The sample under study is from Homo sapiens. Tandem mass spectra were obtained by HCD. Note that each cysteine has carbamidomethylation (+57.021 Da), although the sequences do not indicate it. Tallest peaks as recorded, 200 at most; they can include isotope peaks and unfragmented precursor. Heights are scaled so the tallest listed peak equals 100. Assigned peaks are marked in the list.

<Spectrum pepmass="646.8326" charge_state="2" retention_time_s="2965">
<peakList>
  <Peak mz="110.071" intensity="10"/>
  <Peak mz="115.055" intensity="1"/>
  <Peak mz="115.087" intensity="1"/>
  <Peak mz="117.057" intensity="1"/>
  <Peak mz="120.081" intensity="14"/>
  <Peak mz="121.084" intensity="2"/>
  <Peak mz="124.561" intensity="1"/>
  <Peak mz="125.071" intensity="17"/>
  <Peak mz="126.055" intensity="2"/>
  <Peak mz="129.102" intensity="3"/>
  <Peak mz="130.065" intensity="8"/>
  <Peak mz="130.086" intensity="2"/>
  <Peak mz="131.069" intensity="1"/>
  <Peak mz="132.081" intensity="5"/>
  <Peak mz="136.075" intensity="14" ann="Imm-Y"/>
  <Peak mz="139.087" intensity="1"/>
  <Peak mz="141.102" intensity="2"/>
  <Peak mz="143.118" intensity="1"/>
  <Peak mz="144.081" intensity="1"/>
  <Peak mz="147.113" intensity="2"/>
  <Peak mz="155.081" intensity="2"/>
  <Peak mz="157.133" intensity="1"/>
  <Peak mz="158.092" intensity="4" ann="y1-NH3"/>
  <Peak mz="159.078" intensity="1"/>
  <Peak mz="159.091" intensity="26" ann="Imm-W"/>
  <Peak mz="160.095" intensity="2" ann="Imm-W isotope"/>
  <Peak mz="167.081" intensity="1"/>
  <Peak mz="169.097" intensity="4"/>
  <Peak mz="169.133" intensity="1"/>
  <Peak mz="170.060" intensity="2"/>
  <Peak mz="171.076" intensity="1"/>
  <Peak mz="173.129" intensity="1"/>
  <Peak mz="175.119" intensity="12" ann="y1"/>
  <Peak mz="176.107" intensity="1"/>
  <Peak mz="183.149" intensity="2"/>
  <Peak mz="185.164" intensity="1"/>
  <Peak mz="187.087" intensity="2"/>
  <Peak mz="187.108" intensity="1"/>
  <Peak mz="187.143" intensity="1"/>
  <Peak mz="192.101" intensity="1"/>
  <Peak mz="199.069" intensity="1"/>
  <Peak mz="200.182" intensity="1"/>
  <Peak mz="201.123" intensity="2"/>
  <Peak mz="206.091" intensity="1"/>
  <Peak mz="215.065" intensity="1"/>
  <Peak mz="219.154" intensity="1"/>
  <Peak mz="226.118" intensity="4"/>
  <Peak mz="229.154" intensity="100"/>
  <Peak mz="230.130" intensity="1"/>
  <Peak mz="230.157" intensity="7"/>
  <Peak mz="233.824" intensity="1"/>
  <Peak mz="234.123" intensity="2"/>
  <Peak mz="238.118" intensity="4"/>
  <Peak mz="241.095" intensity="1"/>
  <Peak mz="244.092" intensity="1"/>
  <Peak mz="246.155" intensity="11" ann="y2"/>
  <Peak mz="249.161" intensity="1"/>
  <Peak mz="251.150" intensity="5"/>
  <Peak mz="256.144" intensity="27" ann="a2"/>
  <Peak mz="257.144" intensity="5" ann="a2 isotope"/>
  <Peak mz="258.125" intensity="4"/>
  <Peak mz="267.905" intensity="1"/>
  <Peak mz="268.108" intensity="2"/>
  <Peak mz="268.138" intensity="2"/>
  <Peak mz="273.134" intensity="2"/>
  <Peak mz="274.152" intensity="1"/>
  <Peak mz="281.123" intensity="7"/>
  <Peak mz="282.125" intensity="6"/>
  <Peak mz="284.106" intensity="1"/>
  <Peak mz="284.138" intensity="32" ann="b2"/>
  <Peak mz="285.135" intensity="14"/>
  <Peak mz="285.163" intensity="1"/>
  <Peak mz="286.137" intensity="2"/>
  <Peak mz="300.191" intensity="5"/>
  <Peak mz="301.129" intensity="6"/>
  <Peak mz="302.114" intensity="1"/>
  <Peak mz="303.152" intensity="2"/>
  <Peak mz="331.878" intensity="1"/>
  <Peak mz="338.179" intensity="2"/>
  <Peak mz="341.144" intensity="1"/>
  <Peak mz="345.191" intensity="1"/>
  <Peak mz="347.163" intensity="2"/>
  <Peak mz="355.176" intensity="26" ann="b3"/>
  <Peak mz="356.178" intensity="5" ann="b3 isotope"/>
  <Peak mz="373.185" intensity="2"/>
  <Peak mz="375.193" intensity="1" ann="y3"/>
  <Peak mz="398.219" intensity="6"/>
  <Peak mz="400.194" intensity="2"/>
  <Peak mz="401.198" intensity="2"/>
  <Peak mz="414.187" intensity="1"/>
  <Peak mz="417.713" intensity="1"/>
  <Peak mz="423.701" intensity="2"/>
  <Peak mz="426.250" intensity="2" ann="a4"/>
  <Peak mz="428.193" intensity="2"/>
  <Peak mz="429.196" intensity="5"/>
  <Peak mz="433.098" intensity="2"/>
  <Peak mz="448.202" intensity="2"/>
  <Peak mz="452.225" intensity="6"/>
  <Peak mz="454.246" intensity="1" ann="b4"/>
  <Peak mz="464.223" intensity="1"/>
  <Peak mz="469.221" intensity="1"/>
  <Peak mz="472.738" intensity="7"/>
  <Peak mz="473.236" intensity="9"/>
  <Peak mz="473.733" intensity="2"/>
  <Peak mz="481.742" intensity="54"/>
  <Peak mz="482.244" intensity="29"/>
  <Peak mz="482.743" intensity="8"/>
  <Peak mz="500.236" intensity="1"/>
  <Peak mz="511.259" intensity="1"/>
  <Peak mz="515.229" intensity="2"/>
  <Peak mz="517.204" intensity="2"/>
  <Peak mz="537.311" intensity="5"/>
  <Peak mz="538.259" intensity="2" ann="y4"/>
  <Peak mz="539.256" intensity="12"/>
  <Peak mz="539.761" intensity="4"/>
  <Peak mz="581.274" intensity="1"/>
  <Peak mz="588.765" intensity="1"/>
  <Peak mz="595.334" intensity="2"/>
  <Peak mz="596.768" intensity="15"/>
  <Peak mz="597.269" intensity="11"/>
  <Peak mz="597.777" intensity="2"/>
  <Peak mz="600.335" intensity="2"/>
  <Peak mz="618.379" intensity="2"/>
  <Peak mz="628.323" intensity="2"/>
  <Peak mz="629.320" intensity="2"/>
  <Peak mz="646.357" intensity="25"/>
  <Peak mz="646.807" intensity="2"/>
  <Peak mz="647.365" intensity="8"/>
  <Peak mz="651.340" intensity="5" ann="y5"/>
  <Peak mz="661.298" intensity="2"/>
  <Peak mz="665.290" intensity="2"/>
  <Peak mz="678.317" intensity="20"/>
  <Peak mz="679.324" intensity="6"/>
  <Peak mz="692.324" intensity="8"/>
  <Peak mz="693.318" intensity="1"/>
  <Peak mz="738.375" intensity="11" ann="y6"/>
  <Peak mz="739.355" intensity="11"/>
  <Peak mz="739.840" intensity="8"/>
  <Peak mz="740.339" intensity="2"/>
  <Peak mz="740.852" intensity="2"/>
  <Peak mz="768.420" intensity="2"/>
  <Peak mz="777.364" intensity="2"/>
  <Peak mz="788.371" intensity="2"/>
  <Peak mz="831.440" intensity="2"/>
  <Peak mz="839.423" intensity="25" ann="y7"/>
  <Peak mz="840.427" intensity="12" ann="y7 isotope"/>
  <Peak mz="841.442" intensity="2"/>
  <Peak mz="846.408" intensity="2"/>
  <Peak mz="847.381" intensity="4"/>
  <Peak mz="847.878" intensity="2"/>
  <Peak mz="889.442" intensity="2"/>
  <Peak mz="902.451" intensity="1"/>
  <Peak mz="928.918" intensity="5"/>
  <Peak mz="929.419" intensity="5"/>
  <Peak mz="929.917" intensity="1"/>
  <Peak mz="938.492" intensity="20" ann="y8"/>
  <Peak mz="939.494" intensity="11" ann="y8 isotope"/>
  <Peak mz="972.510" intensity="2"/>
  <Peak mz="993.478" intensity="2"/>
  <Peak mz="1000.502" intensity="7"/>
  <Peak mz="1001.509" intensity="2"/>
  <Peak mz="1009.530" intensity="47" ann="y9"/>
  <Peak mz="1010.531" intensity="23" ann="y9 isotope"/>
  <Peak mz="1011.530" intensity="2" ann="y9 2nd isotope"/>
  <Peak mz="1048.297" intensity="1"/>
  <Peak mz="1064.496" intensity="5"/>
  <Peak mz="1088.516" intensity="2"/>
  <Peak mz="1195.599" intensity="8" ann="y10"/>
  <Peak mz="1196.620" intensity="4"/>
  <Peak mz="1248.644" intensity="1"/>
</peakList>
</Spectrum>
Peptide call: PWAVTSLYEAR [near certain]
Mods: none; Chemical formula: C60H89N15O17; Mass error: -4.2 ppm; From protein: Cholinesterase (BCHE, P06276); Position in protein: 258-268; Neutral mass: 1291.651 Da; Residues the ladder does not order: none